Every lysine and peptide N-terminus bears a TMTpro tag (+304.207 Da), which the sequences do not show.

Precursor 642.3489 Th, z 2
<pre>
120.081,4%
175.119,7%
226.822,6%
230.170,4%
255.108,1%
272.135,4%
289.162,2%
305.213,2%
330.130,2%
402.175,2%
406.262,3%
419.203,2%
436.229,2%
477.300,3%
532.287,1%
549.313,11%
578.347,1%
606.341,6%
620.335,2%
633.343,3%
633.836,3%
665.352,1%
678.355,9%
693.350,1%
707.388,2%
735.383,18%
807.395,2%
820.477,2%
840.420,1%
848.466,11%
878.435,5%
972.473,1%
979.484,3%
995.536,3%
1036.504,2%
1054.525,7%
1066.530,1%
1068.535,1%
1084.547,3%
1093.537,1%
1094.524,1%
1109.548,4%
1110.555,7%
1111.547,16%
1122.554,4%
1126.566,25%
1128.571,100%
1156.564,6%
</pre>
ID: TAEELFNR, very high
Modified residues: only the fixed ones
Molecular formula: C50[13C]7H91N13[15N]2O18
Theoretical neutral mass: 1282.6842 Da
Error: -0.7 ppm
Explained intensity: 35%
Source protein: L,D-TPase catalytic domain-containing protein (Bd3176, Q6MII1)
Organism: Bdellovibrio bacteriovorus
Residues whose order the peaks leave open: none
Marked peaks: 120.081 imm F; 175.119 y(1); 272.135 y(2)-NH3; 289.162 y(2); 305.213 whole tag; 330.130 int. AEE; 406.262 b(1); 419.203 y(3)-NH3; 436.229 y(3); 477.300 b(2); 532.287 y(4)-NH3; 549.313 y(4); 578.347 a(3); 606.341 b(3); 633.343 precursor-H2O²⁺; 633.836 precursor-NH3²⁺; 678.355 y(5); 707.388 a(4); 735.383 b(4); 807.395 y(6); 820.477 a(5); 848.466 b(5); 878.435 y(7); 995.536 b(6)

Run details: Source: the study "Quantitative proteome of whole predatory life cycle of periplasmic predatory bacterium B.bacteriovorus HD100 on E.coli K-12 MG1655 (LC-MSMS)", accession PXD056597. The sample was prepared from Bdellovibrio bacteriovorus HD100. The digesting enzyme was trypsin. MS used: Orbitrap Fusion Lumos.